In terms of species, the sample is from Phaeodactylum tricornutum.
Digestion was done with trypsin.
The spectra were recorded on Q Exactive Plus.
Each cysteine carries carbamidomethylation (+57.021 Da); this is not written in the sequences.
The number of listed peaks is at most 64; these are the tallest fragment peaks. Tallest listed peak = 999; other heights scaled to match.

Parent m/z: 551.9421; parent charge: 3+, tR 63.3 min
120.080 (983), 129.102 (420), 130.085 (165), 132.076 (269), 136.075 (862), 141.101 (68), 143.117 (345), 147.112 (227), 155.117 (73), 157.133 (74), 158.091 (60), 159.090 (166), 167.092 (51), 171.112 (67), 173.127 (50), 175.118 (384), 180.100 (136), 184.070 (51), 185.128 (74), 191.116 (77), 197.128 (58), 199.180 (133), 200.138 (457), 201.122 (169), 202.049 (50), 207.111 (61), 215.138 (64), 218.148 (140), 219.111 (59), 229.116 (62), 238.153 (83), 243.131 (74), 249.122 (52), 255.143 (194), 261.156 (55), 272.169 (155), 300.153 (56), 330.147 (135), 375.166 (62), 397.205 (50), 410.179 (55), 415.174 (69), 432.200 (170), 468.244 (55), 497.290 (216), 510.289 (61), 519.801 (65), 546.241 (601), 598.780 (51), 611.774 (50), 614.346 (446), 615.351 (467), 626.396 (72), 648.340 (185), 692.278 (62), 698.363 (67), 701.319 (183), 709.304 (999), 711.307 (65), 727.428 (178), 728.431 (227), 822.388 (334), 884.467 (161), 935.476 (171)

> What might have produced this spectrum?
GGSFGELALLYNCPR [0.99]

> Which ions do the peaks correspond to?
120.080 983 immonium F
129.102 420 ?
130.085 165 ?
132.076 269 ?
136.075 862 immonium Y
141.101 68 ?
143.117 345 ?
147.112 227 ?
155.117 73 ?
157.133 74 internal-LA-CO
158.091 60 y1-NH3
159.090 166 ?
167.092 51 ?
171.112 67 ?
173.127 50 ?
175.118 384 y1
180.100 136 ?
184.070 51 b3-H2O
185.128 74 internal-LA
191.116 77 ?
197.128 58 ?
199.180 133 ?
200.138 457 ?
201.122 169 ?
202.049 50 ?
207.111 61 ?
215.138 64 internal-EL-CO
218.148 140 ?
219.111 59 ?
229.116 62 ?
238.153 83 ?
243.131 74 internal-EL
249.122 52 ?
255.143 194 y2-NH3
261.156 55 ?
272.169 155 y2
300.153 56 internal-GEL
330.147 135 ?
375.166 62 ?
397.205 50 ?
410.179 55 ?
415.174 69 y3-NH3
432.200 170 y3
468.244 55 y7^2
497.290 216 ?
510.289 61 ?
519.801 65 ?
546.241 601 y4
598.780 51 ?
611.774 50 ?
614.346 446 ?
615.351 467 ?
626.396 72 ?
648.340 185 ?
692.278 62 y5-NH3
698.363 67 ?
701.319 183 b8-H2O
709.304 999 y5
711.307 65 ?
727.428 178 ?
728.431 227 ?
822.388 334 y6
884.467 161 ?
935.476 171 y7

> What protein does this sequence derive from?
cGMP-dependent protein kinase (PHATRDRAFT_3120, B7FQ87), residues 78 to 92.

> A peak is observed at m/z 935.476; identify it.
For m/z 935.476, the assignment is y7: the last 7 residues (LLYNCPR), charge 1+.

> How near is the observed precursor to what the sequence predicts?
The calculated m/z equals 551.9400; accordingly, the error equals +3.9 ppm.